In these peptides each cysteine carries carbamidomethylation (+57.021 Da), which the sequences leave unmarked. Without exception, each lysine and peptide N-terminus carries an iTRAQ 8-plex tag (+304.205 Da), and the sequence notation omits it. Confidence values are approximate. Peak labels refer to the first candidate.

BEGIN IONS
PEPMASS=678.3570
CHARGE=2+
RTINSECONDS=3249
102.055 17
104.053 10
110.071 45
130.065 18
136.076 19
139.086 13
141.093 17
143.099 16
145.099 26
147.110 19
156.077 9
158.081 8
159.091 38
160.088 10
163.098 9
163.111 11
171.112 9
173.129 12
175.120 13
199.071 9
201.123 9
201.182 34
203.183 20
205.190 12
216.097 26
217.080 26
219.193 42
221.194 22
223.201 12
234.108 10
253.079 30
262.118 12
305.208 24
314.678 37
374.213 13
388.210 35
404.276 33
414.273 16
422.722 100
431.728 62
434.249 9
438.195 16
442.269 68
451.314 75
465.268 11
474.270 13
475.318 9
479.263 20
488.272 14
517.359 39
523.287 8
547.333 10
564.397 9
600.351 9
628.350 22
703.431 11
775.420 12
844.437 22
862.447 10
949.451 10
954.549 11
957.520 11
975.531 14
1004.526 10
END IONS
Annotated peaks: 234.108 [y(2)], 442.269 [b(1)], 628.350 [b(2)], 775.420 [b(3)], 862.447 [b(4)], 431.728 [b(4)++], 975.531 [b(5)], 488.272 [b(5)++], 102.055 [y(1)-H2O], 216.097 [y(2)-H2O], 217.080 [y(2)-NH3], 844.437 [b(4)-H2O], 422.722 [b(4)-H2O++], 957.520 [b(5)-H2O], 479.263 [b(5)-H2O++], 414.273 [a(1)], 600.351 [a(2)], 173.129 [internal-SL-CO], 201.123 [internal-SL], 262.118 [internal-FN], 110.071 [imm. H], 159.091 [imm. W]
ID: HWFSLFNT
Assignment confidence: firm, 99%
Monoisotopic mass: 1354.6977 Da
Mass error: +1.3 ppm
Share of listed intensity explained: 43%
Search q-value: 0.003
Neutral mass: 1354.699 Da
Specificity: one end was not made by the enzyme

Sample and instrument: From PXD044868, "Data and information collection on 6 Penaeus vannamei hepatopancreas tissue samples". Material from Penaeus vannamei was analysed. Sample details: material: hepatopancreas; treatment: white spot syndrome virus infection; time: 12 h post infection. Protein cleavage by trypsin. The spectra were recorded on Q Exactive HF.